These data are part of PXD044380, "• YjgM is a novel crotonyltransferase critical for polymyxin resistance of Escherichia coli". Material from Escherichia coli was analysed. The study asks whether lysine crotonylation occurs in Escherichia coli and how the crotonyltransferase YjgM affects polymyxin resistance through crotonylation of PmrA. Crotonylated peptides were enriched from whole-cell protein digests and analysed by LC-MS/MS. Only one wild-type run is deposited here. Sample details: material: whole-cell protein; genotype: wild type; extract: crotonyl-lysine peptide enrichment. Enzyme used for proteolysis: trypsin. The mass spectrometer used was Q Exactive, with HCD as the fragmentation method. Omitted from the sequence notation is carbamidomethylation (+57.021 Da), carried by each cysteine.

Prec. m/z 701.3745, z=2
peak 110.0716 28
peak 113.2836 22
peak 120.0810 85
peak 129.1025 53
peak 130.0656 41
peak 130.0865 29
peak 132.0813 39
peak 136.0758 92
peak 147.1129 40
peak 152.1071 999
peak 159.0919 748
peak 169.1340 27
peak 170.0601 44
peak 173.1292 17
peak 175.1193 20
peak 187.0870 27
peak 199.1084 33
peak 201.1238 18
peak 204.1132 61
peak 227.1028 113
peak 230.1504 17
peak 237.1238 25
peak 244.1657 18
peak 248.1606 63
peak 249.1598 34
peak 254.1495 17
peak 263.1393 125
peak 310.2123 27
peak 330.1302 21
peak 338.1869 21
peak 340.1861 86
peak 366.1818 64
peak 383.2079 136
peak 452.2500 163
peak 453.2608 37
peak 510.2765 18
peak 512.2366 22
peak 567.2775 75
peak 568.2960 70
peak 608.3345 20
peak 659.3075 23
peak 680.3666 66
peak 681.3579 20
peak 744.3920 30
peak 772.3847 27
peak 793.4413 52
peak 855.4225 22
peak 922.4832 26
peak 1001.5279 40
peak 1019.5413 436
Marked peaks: 147.1129: y1 +K, 248.1606: y2 +T, 452.2500: y4 +GF, 567.2775: y5 +D, 680.3666: y6 +L, 793.4413: y7 +I, 922.4832: y8 +E, 1019.5413: y9 +P, 510.2765: y9++, 608.3345: y10++ +K(cr), 383.2079: b2 +WK(cr), 129.1025: y1-H2O, 130.0865: y1-NH3, 230.1504: y2-H2O, 1001.5279: y9-H2O, 366.1818: b2-NH3, 199.1084: int PE-CO, 227.1028: int PE, 340.1861: int PEI, 568.2960: int PEILD, 120.0810: Imm-F, 159.0919: Imm-W
Proposed peptide: WK(cr)PEILDGFTK
Est. probability: 99%
Runners-up: nothing close
Molecular formula: C68H100N14O18 | Precursor error: +0.3 ppm | Matched intensity: 56% | From protein: Oligoribonuclease (orn, Q8XDP0) | Protein positions: 144-154 | Species: Escherichia coli | Order taken from the database: G8-F9